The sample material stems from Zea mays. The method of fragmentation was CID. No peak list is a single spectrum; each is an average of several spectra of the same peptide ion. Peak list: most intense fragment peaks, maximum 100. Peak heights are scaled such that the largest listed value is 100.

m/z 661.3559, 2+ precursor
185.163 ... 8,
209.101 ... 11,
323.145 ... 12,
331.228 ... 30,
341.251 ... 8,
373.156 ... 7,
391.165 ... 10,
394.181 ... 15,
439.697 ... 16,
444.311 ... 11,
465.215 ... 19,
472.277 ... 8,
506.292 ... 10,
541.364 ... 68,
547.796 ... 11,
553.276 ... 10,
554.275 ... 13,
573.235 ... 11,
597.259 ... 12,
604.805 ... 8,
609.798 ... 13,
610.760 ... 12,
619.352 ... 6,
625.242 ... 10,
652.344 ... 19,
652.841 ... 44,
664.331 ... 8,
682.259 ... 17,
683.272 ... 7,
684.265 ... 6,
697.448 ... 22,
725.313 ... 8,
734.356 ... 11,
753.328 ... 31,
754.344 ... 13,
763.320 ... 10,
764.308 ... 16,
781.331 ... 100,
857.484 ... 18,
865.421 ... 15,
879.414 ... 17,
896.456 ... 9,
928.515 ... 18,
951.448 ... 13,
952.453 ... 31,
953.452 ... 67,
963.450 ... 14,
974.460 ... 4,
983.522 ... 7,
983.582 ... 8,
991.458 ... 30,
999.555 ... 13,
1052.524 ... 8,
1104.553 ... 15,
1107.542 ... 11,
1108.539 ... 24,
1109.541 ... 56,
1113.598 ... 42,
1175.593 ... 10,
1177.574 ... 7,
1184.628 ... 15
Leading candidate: HANAAC(cam)GVPILAK
Est. probability: 99%
Modified residues: carbamidomethylation on C6
Monoisotopic mass: 1320.6972 Da
Share of listed intensity explained: 59%
Cleavages seen: 12 of 12
Order not fixed by the main ion series: none
Fragment ions:
- b2, 209.10
- b3, 323.15
- y3, 331.23
- b8++, 391.17
- b4, 394.18
- b9++, 439.70
- y4, 444.31
- b5, 465.22
- y5, 541.36
- b6, 625.24
- parent-H2O++, 652.34
- parent-NH3++, 652.84
- b7, 682.26
- b7 isotope, 683.27
- b7 2nd isotope, 684.27
- y7, 697.45
- a8, 753.33
- a8 isotope, 754.34
- b8-H2O, 763.32
- b8-NH3, 764.31
- b8, 781.33
- y8, 857.48
- y9, 928.52
- b10-NH3, 974.46
- b10, 991.46
- y10, 999.56
- b11, 1104.55
- y11, 1113.60
- b12, 1175.59
- y12, 1184.63